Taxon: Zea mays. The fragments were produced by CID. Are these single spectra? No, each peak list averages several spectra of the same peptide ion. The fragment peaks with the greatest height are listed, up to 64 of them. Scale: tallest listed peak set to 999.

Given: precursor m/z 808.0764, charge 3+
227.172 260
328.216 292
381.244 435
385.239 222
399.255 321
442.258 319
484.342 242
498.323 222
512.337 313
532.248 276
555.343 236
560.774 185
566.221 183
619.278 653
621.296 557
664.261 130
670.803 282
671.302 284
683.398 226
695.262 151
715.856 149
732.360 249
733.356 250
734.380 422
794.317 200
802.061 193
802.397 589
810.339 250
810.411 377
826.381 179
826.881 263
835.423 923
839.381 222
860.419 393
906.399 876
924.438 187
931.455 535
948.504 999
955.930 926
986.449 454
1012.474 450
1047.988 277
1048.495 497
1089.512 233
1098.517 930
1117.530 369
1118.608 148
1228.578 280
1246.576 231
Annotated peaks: 532.248 is y4, 619.278 is y5 +S, 732.360 is y6 +L, 860.419 is y7 +Q, 931.455 is y8 +A, 1117.530 is y9 +W, 1246.576 is y10 +E, 826.381 is y13++ +EYL, 906.399 is y14++ +C[+57.0215], 955.930 is y15++ +V, 1012.474 is y16++ +L, 1047.988 is y17++ +A, 1098.517 is y18++ +T, 227.172 is b2 +LL, 328.216 is b3 +T, 399.255 is b4 +A, 512.337 is b5 +L, 1089.512 is y18-H2O++, 381.244 is b4-H2O, 484.342 is a5, 802.061 is precursor-H2O+++, 802.397 is precursor-NH3+++, 385.239 is TALV internal, 566.221 is C[+57.0215]EYL internal, 826.881 is y13++ isotope, 1048.495 is y17++ isotope
First choice: LLTALVC[+57.0215]EYLEWAQLSHTM[+15.9949]K
Reliability: almost certain
Modifications: carbamidomethylation on C7 and oxidation on M19
Formula: C109H172N26O32S2
Theoretical neutral mass: 2421.2072 Da
Cleavages seen: 13 of 19